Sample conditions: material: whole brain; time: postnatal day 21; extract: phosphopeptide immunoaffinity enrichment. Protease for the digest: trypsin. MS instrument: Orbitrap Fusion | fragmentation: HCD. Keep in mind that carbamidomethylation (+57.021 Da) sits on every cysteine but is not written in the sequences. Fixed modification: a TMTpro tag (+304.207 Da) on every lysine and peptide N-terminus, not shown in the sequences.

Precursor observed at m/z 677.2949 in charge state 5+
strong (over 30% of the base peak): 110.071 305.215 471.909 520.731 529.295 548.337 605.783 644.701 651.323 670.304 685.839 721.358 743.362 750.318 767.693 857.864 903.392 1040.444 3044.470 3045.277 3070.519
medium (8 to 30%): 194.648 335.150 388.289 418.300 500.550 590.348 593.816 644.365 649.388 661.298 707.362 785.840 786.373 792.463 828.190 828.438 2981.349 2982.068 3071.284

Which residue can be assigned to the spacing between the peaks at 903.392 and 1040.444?
Taking the difference yields 137.052, in agreement with histidine (H), residue mass 137.059.

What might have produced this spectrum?
LLCTHQEDS(ph)AEGSACEGIHCSALHCR (0.99)

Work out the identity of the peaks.
imm(H) at 110.07, whole tag at 305.22, y_2 at 335.15, b_1 at 418.30, y_12³⁺ at 500.55, y_8²⁺ at 520.73, b_6²⁺ at 529.30, b_7²⁺ at 593.82, y_10²⁺ at 605.78, b_8²⁺ at 651.32, y_11-H2O²⁺ at 661.30, y_11²⁺ at 670.30, b_9-H3PO4²⁺ at 685.84, b_10-H3PO4²⁺ at 721.36, y_6 at 743.36, y_12²⁺ at 750.32, y_13²⁺ at 785.84, b_4 at 792.46, y_15²⁺ at 857.86, y_7 at 903.39, y_8 at 1040.44

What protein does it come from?
Isoform 2 of Synaptotagmin-16 (Syt16, Q7TN83-2), residues 120 to 145.

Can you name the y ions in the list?
y2, y6, y7, y8, y10, y11, y12, y13 and y15.